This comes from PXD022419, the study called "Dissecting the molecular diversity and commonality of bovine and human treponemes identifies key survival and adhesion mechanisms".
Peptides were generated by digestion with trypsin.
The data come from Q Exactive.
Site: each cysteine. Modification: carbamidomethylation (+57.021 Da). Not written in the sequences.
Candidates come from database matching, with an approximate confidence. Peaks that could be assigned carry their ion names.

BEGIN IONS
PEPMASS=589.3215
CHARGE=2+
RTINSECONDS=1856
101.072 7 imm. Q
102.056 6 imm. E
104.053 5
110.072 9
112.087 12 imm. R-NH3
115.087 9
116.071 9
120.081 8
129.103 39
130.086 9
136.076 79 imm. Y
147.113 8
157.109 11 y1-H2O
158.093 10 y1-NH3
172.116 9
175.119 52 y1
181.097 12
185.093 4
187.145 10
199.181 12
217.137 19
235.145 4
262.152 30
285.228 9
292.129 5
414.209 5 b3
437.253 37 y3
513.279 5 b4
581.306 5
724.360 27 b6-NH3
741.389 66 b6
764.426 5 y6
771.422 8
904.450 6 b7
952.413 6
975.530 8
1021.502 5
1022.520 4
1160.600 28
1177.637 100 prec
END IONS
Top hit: RQEVIDYVR [99%]
PTMs: none
Elemental formula: C51H84N16O16
Precursor error: +2.8 ppm
Explained intensity: 61%
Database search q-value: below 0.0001
Order not fixed by the main ion series: R1-E3, I5-D6